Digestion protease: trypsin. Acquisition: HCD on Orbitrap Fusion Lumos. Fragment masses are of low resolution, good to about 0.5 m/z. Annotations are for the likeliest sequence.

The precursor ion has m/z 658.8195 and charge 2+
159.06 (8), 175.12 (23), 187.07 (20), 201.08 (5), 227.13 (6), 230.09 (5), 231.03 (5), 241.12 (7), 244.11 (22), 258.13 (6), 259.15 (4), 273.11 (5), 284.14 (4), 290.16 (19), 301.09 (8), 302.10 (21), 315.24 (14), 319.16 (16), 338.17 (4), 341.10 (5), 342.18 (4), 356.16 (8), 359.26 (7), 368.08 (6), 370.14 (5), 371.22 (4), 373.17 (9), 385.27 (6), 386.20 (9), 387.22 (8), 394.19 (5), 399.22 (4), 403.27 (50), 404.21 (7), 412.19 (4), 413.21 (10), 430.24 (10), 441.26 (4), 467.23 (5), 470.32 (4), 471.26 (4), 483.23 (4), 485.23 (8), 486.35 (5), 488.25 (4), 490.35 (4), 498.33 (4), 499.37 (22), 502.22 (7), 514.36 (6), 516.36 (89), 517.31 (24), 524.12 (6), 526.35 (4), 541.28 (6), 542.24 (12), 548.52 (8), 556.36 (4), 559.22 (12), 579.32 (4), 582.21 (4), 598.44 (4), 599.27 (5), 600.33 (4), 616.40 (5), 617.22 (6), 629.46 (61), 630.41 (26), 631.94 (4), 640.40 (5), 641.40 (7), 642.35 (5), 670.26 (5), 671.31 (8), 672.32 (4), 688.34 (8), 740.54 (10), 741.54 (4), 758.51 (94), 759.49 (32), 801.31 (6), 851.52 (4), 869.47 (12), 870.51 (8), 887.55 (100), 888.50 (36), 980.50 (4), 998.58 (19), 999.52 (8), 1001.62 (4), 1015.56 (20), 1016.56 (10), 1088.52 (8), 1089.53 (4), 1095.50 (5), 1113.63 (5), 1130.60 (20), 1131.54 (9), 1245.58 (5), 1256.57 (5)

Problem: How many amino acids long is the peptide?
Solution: Residues: 11.

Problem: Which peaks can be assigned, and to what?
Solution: 175.12 (y1), 290.16 (y2), 403.27 (y3), 516.36 (y4), 629.46 (y5), 315.24 (y5^2+), 758.51 (y6), 887.55 (y7), 1015.56 (y8), 1130.60 (y9), 1245.58 (y10), 187.07 (b2), 302.10 (b3), 430.24 (b4), 559.22 (b5), 688.34 (b6), 801.31 (b7), 273.11 (y2-NH3), 385.27 (y3-H2O), 386.20 (y3-NH3), 498.33 (y4-H2O), 740.54 (y6-H2O), 869.47 (y7-H2O), 998.58 (y8-NH3), 1113.63 (y9-NH3), 284.14 (b3-H2O), 412.19 (b4-H2O), 413.21 (b4-NH3), 541.28 (b5-H2O), 542.24 (b5-NH3), 670.26 (b6-H2O), 671.31 (b6-NH3), 159.06 (a2), 499.37 (y4-NH3 or y8-H2O^2+), 404.21 (y3 isotope), 517.31 (y4 isotope), 630.41 (y5 isotope), 672.32 (b6-NH3 isotope), 759.49 (y6 isotope), 888.50 (y7 isotope), 1016.56 (y8 isotope), 1131.54 (y9 isotope)

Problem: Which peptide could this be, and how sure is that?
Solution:
* ADDQEEIILDR 0.99

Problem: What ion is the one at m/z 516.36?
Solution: m/z 516.36 is due to y4, that is, the last 4 residues (ILDR), charge 1+.